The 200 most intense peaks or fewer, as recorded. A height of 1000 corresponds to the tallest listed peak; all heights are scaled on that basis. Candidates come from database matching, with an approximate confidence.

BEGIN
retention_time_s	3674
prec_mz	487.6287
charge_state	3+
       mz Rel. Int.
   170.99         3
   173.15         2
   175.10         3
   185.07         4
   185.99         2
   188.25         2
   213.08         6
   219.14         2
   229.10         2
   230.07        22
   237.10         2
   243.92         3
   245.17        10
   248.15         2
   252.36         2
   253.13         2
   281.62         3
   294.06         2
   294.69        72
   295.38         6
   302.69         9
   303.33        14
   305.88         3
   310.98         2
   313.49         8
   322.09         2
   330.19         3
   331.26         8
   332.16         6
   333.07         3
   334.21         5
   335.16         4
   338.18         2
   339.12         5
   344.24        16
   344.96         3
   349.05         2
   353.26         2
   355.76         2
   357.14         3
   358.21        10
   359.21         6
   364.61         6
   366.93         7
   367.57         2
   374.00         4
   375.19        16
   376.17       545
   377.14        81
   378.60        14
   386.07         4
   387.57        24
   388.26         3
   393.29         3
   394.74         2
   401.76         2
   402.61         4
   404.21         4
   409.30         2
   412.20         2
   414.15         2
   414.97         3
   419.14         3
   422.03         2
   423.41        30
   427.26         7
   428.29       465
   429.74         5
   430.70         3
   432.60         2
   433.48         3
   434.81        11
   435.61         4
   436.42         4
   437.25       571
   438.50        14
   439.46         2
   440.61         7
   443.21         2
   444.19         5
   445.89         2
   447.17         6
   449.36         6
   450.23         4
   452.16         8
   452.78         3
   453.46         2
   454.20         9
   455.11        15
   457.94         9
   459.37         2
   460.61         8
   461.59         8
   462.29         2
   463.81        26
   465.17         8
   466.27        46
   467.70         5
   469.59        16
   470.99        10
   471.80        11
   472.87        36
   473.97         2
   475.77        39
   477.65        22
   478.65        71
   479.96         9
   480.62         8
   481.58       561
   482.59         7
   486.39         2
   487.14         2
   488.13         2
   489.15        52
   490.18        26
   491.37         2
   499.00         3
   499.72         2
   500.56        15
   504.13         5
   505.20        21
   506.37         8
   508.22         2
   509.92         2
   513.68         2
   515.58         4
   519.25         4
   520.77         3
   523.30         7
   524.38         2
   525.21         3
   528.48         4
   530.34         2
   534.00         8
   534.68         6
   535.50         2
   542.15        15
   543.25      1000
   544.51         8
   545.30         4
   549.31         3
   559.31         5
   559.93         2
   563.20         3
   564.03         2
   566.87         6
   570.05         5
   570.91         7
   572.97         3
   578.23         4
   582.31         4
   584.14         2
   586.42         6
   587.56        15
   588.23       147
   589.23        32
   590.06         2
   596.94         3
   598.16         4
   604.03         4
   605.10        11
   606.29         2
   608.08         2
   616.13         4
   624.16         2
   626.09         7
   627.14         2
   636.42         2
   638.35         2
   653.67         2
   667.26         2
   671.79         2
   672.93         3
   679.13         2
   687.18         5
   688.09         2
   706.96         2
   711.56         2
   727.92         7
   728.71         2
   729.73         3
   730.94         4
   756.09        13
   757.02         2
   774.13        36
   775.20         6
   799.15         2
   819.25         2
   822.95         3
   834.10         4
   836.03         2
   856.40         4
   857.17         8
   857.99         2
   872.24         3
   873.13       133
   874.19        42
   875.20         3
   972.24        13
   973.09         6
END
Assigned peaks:
376.17	y1 +K[TMT6plex]
588.23	y3 +VL
294.69	y3²⁺
423.41	y6²⁺ +GTV
774.13	b5
387.57	b5²⁺
873.13	b6 +V
437.25	b6²⁺
543.25	b8²⁺ +VL
478.65	y7-H2O²⁺
428.29	b6-H2O²⁺
477.65	b7-H2O²⁺
481.58	precursor-H2O³⁺
377.14	y1 M+1
589.23	y3 M+1
775.20	b5 M+1
874.19	b6 M+1
Top candidate: [TMT6plex]-EQEGTVVLK[TMT6plex]
How sure: 99%
Mods: a TMT 6/10/11-plex tag on the N-terminus and a TMT 6/10/11-plex tag on K9; Theoretical neutral mass: 1459.8652 Da; Precursor error: -0.6 ppm; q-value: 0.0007; Source protein: Intersectin-1 (Itsn1, Q9Z0R4); Position in protein: 463-471; Neutral mass: 1459.864 Da; Order not shown by the fragments: E1-E3, G4-T5, V7-L8

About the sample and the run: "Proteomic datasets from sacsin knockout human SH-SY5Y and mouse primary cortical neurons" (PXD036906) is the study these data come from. The sample originates from Mus musculus. enzyme=trypsin. Peptide fragmentation: CID. Fragment tolerance: 0.5 m/z.